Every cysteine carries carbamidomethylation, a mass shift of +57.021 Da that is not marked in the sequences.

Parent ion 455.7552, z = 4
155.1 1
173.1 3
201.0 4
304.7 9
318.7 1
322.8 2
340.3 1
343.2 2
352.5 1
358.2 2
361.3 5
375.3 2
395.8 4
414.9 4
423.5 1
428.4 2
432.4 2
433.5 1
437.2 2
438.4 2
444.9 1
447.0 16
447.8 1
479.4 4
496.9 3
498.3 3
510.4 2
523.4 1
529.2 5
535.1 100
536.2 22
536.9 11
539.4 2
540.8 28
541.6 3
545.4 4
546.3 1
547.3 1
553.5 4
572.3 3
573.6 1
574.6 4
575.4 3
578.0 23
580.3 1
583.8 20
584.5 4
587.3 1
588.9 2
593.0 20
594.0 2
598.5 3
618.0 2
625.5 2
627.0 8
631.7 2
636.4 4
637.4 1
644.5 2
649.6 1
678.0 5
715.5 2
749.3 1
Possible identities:
1. AEQHGIINELAVLERK - 99%
Modified residues: none; Chemical formula: C79H134N24O25; Mass error: -1.9 ppm; Explained intensity: 59%; Cleavages seen: 8 of 15; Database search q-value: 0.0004; Protein match: Uncharacterized protein YfhH (yfhH, O31576); Protein positions: 27-42; Organism: Bacillus subtilis; Measured neutral mass: 1818.992 Da; Residues whose order the peaks leave open: A1-E2, Q3-H4, G5-I6, I7-N8, L13-K16
Identified fragments: y(4) = 545.4, y(8)++ = 479.4, y(10)++ = 593.0, y(12)++ = 678.0, y(14)+++ = 540.8, b(2) = 201.0, b(6) = 636.4, b(9)++ = 496.9, b(10)++ = 553.5, b(11)++ = 588.9, y(15)-H2O+++ = 578.0, a(2) = 173.1, y(14)-H2O+++ or y(14)-NH3+++ = 535.1, y(15)+++ or y(10)-H2O++ = 583.8, y(4) M+1 = 546.3, b(6) M+1 = 637.4

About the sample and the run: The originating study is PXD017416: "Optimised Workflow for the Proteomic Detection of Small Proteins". The sample material stems from Bacillus subtilis subsp. subtilis str. 168. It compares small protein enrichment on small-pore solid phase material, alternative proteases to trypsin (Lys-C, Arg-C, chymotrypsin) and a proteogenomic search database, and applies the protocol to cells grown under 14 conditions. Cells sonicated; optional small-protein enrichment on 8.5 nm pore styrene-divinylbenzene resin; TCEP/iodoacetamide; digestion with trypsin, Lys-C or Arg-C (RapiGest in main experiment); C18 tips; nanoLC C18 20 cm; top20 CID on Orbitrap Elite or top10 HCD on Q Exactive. Sample details: strain: 168 trp+; material: cells (intracellular proteins); extract: Lys-C digest; method: LTQ Orbitrap Elite, CID. Protease: trypsin. Fragmentation technique: CID. Fragment masses are of low resolution, good to about 0.5 m/z.